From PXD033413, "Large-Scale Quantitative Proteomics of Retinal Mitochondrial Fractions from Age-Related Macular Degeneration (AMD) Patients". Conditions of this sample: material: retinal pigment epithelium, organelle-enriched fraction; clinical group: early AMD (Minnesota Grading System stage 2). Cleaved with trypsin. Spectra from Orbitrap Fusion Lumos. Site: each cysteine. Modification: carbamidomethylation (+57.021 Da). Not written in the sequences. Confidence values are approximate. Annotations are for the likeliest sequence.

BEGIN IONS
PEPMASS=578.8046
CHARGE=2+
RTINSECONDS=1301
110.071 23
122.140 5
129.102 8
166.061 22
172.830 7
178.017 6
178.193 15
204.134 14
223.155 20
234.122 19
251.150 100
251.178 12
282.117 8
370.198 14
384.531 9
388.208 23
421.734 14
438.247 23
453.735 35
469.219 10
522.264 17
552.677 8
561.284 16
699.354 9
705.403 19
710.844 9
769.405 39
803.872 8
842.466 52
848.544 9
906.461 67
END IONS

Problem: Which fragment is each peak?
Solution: 204.134 [y2], 438.247 [y4], 769.405 [y7], 906.461 [y8], 453.735 [y8++], 522.264 [y9++], 251.150 [b2], 388.208 [b3], 129.102 [y1-H2O], 705.403 [y7-CH4SO], 842.466 [y8-CH4SO], 421.734 [y8-CH4SO++], 370.198 [b3-H2O], 223.155 [a2], 110.071 [Imm-H]

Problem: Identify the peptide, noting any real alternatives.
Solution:
  LHHALM(+15.99)PHGK (0.99)

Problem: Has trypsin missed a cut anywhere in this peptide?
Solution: Missed cleavages: none.

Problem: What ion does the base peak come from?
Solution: Identity of m/z 251.150: b2 - the first 2 residues (LH), charge 1+.

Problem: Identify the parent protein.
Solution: NADH dehydrogenase [ubiquinone] 1 alpha subcomplex subunit 9, mitochondrial (NDUFA9, Q16795), residues 36 to 45.